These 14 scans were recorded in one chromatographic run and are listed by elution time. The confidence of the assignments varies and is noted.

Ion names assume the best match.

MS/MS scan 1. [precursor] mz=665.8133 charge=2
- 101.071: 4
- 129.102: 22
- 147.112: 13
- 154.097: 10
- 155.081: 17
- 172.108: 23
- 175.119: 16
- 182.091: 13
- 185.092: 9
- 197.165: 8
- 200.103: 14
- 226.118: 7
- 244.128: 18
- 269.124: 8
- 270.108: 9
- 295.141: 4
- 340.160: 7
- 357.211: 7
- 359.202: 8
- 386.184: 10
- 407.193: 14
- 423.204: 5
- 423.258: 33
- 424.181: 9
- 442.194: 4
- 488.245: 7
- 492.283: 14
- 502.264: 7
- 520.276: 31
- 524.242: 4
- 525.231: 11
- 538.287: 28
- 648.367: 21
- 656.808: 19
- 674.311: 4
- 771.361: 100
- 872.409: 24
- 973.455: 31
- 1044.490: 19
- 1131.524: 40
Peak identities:
  771.361 y7
  1131.524 y11
  973.455 y9
  872.409 y8
  172.108 a2
  656.808 precursor-H2O 2+
  1044.490 y10
  155.081 PG internal
  175.119 y1
  200.103 b2
  182.091 b2-H2O
  386.184 y7 2+
  185.092 SP internal
  270.108 b3-NH3
  359.202 y3
  269.124 b3-H2O
  488.245 y4
  340.160 b4-H2O
  674.311 y6
  442.194 b5-NH3
  101.071 a1
Interpretation: QASATTPGQ[+0.9840]ESPR
Chance of being right: 95%
Bond coverage: 9 of 12

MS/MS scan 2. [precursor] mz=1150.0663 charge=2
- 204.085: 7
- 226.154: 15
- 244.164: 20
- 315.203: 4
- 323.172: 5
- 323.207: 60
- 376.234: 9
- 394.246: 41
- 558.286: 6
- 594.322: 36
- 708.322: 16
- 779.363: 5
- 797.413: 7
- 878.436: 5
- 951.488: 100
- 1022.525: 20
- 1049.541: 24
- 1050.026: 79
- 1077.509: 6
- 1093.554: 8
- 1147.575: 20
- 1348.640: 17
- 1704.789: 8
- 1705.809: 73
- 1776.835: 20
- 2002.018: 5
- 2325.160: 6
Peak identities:
  951.488 y11
  1050.026 y22 2+
  1705.809 y18
  323.207 PPK internal
  394.246 PPKA internal
  594.322 b6
  244.164 y2
  1022.525 y12
  1776.835 y19
  1348.640 b13
  226.154 y2-H2O
  1093.554 y13
  797.413 y9
  558.286 y6
  1077.509 b10
  323.172 APGP internal
  315.203 y3
Interpretation: AEPPKAPEQEQ[+0.9840]AAPGPAAGGEAPK
Chance of being right: 85%
Also possible: AEPPKAPEQ[+0.9840]EQAAPGPAAGGEAPK (confidence 15%)
Bond coverage: 11 of 23

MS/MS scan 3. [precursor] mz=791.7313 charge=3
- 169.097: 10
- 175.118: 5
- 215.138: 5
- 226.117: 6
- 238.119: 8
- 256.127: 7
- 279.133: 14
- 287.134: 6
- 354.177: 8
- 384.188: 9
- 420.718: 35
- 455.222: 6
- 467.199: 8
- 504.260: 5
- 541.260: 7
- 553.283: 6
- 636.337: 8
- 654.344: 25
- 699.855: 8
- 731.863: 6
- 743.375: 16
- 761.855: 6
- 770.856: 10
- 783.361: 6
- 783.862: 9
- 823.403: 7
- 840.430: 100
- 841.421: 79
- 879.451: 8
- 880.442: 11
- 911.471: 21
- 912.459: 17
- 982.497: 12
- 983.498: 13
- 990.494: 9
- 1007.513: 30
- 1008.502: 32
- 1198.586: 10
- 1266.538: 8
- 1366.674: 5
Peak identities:
  840.430 y8
  420.718 y8 2+
  1007.513 b10
  654.344 b7
  911.471 y9
  743.375 y7
  983.498 y10 isotope
  982.497 y10
  169.097 AP internal
  1198.586 y12
  990.494 b10-NH3
  384.188 SAPQ internal
  238.119 SAP-H2O internal
  879.451 b9
  354.177 PQQ internal
  636.337 b7-H2O
  256.127 SAP internal
  541.260 PSPTSA internal
  823.403 y8-NH3
  287.134 TQG internal
  226.117 PQ internal
  1366.674 y14
  175.118 y1
Interpretation: LPSPTSAPQQPASQ[+0.9840]AAPPTQGQGR
Chance of being right: 85%
Bond coverage: 9 of 23

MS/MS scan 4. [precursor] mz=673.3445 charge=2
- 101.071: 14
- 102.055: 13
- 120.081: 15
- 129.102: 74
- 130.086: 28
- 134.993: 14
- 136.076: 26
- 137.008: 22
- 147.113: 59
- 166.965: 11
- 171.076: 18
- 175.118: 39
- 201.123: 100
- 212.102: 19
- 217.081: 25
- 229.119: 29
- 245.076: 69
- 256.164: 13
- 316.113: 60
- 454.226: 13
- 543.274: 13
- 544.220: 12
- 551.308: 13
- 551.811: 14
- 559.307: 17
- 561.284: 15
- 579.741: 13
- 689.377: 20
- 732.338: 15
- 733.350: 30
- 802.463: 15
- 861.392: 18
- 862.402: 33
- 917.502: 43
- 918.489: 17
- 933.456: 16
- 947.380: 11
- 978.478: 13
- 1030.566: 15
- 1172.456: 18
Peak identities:
  129.102 y1-H2O
  245.076 b2
  316.113 b3
  147.113 y1
  917.502 y8
  130.086 y1-NH3
  217.081 a2
  689.377 y6
  561.284 y5
  802.463 y7
  1030.566 y9
  551.811 y10 2+ isotope
  551.308 y10 2+
  102.055 Imm-E
  543.274 y5-H2O
  544.220 b5
Interpretation: DEALDIKN[+0.9840]EAVK
Chance of being right: 95%
Bond coverage: 7 of 11

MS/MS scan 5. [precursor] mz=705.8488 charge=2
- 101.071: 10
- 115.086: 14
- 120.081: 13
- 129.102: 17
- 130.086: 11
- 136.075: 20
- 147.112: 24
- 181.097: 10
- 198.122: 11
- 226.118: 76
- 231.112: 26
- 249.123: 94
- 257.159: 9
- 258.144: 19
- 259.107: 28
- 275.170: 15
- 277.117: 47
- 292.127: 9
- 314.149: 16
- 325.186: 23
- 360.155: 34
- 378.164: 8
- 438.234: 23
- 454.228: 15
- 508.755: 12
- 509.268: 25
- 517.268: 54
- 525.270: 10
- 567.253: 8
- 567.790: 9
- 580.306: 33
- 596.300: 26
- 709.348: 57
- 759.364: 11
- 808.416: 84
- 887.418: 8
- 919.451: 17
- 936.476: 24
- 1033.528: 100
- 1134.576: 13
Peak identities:
  1033.528 y9
  249.123 a2
  808.416 y7
  226.118 PQ internal
  709.348 y6
  517.268 y9 2+
  277.117 b2
  360.155 b3-H2O
  580.306 y5
  259.107 b2-H2O
  596.300 PQVQ[+0.9840]AA internal
  509.268 y4
  936.476 y8
  147.112 y1
  325.186 PQV internal
  438.234 y3
  136.075 Imm-Y
  258.144 y2-NH3
  129.102 y1-H2O
  919.451 y8-NH3
  454.228 PQVQ[+0.9840] internal
  275.170 y2
  1134.576 y10
  120.081 Imm-F
  508.755 y9-NH3 2+
  198.122 PQ-CO internal
  130.086 y1-NH3
  101.071 Imm-Q
  257.159 y2-H2O
  567.790 y10 2+
  292.127 YQ internal
  378.164 b3
Interpretation: EFTPQVQ[+0.9840]AAYQK
Chance of being right: 99%
Bond coverage: 10 of 11

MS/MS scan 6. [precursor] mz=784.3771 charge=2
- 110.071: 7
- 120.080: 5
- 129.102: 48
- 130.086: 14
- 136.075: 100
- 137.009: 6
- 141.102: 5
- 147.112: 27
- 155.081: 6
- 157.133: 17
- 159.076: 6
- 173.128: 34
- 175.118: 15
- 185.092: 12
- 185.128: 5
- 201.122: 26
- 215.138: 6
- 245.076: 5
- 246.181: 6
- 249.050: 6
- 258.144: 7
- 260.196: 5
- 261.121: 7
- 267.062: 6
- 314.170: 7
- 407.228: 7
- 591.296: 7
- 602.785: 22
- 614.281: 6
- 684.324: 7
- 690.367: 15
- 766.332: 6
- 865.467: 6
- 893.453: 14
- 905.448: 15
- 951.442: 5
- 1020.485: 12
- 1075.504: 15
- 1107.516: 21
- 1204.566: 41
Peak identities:
  136.075 Imm-Y
  129.102 y1-H2O
  1204.566 y11
  173.128 a2
  147.112 y1
  201.122 b2
  602.785 y11 2+
  1107.516 y10
  690.367 y6
  905.448 y8
  130.086 y1-NH3
  1020.485 y9
  185.092 PS internal
  591.296 y5
  684.324 y12 2+
  261.121 YP internal
  246.181 y2
  614.281 PSN[+0.9840]SQV internal
Interpretation: SLYPSN[+0.9840]SQVSEEVK
Chance of being right: 95%
Bond coverage: 9 of 13

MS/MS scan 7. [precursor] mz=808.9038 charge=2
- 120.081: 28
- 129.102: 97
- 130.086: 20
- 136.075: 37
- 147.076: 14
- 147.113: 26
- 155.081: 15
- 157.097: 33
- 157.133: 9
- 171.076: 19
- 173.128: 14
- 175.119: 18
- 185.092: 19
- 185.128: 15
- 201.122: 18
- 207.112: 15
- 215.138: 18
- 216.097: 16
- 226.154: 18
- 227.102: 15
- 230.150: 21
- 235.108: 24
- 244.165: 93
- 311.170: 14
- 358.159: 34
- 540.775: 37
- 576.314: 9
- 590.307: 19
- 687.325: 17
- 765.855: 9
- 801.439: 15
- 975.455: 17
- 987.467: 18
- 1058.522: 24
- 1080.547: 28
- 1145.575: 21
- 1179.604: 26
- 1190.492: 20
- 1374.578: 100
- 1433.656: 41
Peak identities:
  540.775 b11 2+
  1080.547 b11
  120.081 Imm-F
  1179.604 b12
  230.150 b2
  590.307 b12 2+
  147.076 y2
Interpretation: TKEQASHLGGAVFSGAG
Chance of being right: 70%

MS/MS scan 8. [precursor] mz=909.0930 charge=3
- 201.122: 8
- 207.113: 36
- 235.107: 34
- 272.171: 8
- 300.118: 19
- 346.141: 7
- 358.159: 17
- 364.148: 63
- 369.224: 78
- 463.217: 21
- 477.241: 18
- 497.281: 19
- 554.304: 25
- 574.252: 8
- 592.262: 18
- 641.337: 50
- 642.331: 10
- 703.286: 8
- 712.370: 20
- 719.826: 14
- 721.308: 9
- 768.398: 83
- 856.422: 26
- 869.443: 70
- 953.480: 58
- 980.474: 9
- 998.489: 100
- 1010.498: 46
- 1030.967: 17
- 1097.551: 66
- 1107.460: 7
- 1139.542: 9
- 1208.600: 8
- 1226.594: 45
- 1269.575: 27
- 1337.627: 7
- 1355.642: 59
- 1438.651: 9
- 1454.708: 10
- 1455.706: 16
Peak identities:
  641.337 y10 2+
  1010.498 y18 2+
  1226.594 b24-H3PO4 2+
  856.422 y16-H3PO4 2+
  272.171 y2
Interpretation: ASTNAMELPDNNGAGVKSQRPFS[+79.9663]PR with an M+1 precursor
Chance of being right: 35%
Also possible: ASTNAMELPDNNGAGVKS[+79.9663]QRPFSPR with an M+1 precursor (confidence 15%)

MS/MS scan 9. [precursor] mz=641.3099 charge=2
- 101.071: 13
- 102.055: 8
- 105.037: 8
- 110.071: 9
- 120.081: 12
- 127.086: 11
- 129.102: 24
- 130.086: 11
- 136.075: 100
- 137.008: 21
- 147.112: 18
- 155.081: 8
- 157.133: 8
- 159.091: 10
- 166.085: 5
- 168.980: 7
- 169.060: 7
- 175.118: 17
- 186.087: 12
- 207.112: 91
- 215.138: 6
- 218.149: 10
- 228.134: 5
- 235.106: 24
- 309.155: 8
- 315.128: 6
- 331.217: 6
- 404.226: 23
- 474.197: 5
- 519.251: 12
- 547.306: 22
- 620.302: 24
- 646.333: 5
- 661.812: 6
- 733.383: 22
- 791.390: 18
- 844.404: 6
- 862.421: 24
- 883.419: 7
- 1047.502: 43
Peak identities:
  136.075 Imm-Y
  207.112 a2
  1047.502 y9
  862.421 y7
  235.106 b2
  620.302 y5
  129.102 y1-H2O
  404.226 y3
  733.383 y6
  147.112 y1
  101.071 Imm-Q
  186.087 GQ internal
  519.251 y4
  130.086 y1-NH3
  218.149 y2
  159.091 Imm-W
  315.128 GQQ[+0.9840] internal
  215.138 LT internal
  474.197 TDWA internal
Interpretation: AYGQQ[+0.9840]LTDWAK
Chance of being right: 95%
Bond coverage: 8 of 10

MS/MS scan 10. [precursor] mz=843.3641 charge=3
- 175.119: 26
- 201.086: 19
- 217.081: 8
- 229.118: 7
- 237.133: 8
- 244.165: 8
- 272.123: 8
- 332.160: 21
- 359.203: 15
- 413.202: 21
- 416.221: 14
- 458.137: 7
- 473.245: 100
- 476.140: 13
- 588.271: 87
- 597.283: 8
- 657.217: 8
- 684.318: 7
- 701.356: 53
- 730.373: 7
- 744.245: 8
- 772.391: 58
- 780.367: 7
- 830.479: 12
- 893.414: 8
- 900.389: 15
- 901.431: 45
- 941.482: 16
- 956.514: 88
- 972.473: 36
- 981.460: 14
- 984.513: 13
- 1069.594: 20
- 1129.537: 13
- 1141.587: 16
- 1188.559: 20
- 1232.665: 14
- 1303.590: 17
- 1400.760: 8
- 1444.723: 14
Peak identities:
  473.245 y5
  588.271 y6
  772.391 y8
  701.356 y7
  901.431 y9
  972.473 y10
  175.119 y1
  413.202 PSLD internal
  1188.559 y12
  201.086 EA internal
  359.203 y3
  416.221 y4
  476.140 b5-H2O
  597.283 PSPSLD internal
  272.123 SPS internal
  657.217 b6
  217.081 SE internal
  744.245 b7
  229.118 LD internal
Interpretation: SSCSEYSPSPSLDSEAEALDGGPSR
Chance of being right: 99%
Bond coverage: 12 of 24

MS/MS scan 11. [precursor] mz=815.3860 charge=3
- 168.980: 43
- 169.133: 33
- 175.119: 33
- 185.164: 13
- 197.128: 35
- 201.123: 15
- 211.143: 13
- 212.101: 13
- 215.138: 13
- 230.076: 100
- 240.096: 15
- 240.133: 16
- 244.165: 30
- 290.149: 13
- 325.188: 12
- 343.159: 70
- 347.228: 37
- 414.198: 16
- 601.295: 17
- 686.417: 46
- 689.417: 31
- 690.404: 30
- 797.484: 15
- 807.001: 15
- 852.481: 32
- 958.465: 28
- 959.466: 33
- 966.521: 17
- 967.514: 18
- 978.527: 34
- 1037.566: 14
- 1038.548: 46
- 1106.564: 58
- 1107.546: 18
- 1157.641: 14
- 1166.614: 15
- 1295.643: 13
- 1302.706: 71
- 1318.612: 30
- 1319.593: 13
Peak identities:
  230.076 b2
  343.159 b3
  1038.548 y9
  347.228 y3
  852.481 y7
  689.417 y6
  967.514 y8
  414.198 b4
  1166.614 y10
  1295.643 y11
Interpretation: DNLAQQSFNMEQAN[+0.9840]YTIQSLK
Chance of being right: 50%
Also possible: DNLAQQSFNMEQ[+0.9840]ANYTIQSLK (confidence 45%)

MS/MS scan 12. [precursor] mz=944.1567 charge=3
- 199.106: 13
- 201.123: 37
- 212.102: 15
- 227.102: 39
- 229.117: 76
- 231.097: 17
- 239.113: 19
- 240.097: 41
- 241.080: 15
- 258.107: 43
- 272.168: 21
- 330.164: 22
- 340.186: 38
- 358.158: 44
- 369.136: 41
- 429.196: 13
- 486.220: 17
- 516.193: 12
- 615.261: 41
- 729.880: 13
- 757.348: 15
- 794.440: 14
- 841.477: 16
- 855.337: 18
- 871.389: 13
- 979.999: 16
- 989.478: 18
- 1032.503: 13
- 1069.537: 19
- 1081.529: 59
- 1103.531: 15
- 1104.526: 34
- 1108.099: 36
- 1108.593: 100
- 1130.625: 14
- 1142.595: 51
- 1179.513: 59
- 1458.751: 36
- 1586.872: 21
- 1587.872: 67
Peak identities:
  1108.593 y20 2+
  229.117 b2
  1587.872 y14
  358.158 b3
  615.261 b5
  340.186 PEL internal
  201.123 a2
  330.164 a3
  486.220 b4
  794.440 y14 2+
  516.193 EEQE internal
Interpretation: VEEQEPELTSTPNFVVEVIKN[+0.9840]DGKK
Chance of being right: 75%
Also possible: VEEQEPELTSTPN[+0.9840]FVVEVIKNDGKK (confidence 10%); VEEQEPELTSTPNFVVEVIKNDGKK with an M+1 precursor (confidence 5%)

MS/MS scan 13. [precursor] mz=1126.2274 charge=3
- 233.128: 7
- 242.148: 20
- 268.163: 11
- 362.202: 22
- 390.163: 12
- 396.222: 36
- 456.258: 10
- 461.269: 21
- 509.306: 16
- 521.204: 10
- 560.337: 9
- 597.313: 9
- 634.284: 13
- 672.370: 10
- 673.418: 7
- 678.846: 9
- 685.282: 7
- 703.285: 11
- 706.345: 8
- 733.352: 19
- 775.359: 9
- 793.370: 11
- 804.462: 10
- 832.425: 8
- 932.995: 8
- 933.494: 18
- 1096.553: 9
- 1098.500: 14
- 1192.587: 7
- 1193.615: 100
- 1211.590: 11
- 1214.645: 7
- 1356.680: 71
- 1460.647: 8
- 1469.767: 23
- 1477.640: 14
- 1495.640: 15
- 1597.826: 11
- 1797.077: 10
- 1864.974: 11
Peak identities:
  1193.615 y10
  1356.680 y11
  1469.767 y12
  362.202 y3
  461.269 y4
  242.148 b2
  733.352 PYEMLV internal
  933.494 y8
  1495.640 b15
  1477.640 b15-H2O
  634.284 PYEML internal
  390.163 PYE internal
  1597.826 y13
  793.370 b7
  804.462 y7
  521.204 PYEM internal
  560.337 y5
  1096.553 y9
  775.359 b7-H2O
  678.846 y11 2+
  597.313 y10 2+
  706.345 b6
  673.418 y6
Interpretation: LQSTEFSPSGSETGSP[+15.9949]GLQIYPYEMLVVTNK with an M+1 precursor
Chance of being right: 70%
Also possible: LQSTEFSP[+15.9949]SGSETGSPGLQIYPYEMLVVTNK with an M+1 precursor (confidence 20%)

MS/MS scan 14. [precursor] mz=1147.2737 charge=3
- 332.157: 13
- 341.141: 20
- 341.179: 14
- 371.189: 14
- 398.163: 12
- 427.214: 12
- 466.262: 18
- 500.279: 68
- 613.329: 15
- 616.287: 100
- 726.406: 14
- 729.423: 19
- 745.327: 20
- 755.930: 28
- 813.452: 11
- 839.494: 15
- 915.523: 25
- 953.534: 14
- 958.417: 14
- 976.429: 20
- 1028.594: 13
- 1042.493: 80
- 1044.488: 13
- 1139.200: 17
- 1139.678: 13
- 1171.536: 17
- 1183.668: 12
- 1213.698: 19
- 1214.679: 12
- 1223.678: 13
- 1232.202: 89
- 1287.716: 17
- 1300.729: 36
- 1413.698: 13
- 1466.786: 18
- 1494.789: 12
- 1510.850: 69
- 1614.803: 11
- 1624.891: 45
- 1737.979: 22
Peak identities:
  1232.202 y23 2+
  1510.850 y14
  500.279 y4
  1624.891 y15
  1300.729 y12
  755.930 y14 2+
  915.523 y8
  1737.979 y16
  976.429 b10
  341.141 DQP internal
  729.423 y6
  1213.698 y11
  466.262 PPTGI internal
  1287.716 y24-NH3 2+
  613.329 PPTGIF internal
  958.417 b10-H2O
  332.157 b3-H2O
  1028.594 y9
  1223.678 y23-NH3 2+
  1183.668 y22 2+
  1494.789 y29 2+
Interpretation: YSVTGPGADQPPTGIFIINPISGQLSVTKPLDR with an M+1 precursor
Chance of being right: 80%
Also possible: YSVTGPGADQ[+0.9840]PPTGIFIINPISGQLSVTKPLDR (confidence 5%)

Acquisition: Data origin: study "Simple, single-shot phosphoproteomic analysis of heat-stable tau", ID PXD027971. Species in the dataset: Macaca mulatta and Rattus norvegicus. Recorded for this sample: material: dorsolateral prefrontal cortex; time: 15.5 years of age; age group: young; extract: heat-stable fraction, total lysate (unenriched). Proteins were subjected to digestion with trypsin. Instrument: Q Exactive.